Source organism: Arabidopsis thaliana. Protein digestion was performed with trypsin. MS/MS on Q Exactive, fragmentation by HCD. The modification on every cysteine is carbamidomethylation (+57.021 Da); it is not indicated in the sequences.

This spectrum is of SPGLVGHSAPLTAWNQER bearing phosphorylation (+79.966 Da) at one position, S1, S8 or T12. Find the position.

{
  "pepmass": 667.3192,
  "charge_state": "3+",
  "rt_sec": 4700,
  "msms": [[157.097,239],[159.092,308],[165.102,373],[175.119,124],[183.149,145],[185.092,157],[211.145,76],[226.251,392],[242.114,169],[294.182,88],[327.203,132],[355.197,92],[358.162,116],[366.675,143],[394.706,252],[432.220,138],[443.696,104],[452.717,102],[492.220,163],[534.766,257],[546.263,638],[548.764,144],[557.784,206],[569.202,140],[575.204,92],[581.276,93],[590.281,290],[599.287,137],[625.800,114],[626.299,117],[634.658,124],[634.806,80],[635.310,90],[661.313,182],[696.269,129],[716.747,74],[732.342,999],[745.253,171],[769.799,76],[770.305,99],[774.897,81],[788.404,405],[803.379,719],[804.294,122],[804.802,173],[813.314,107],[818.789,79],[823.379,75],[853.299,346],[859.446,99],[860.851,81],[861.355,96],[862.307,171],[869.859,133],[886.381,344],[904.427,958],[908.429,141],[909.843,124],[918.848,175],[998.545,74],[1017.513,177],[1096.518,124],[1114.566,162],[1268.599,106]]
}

Modification at S8 explains y9++ at 557.784, b9 at 886.381 and y8 at 1017.513; modification at T12 does not. b2 at 185.092, b3 at 242.114 and y16++ at 908.429 can be explained by S8 but not by S1. The modified residue is S8: SPGLVGHS[+79.9663]APLTAWNQER.

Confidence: 0.99
Peak assignments: 157.097 a2, 159.092 immonium W, 175.119 y1, 183.149 int PL-CO, 185.092 b2, 211.145 int PL, 242.114 b3, 327.203 a4, 355.197 b4, 358.162 y5-NH3++, 366.675 y5++, 394.706 b9-H3PO4++, 432.220 y3, 443.696 b9++, 452.717 y7++, 492.220 b10++, 546.263 y4, 548.764 b11++, 557.784 y9++, 590.281 b12-H2O++, 599.287 b12++, 625.800 b13-H2O++, 626.299 b13-H2O++ iso1, 634.658 parent-H3PO4+++, 634.806 b13++, 635.310 b13++ iso1, 661.313 parent-H2O+++, 732.342 y5, 788.404 b9-H3PO4, 803.379 y6, 823.379 y14++, 859.446 y16-H3PO4++, 886.381 b9, 904.427 y7, 908.429 y16++, 998.545 b11-H3PO4, 1017.513 y8, 1096.518 b11, 1114.566 y9, 1268.599 b13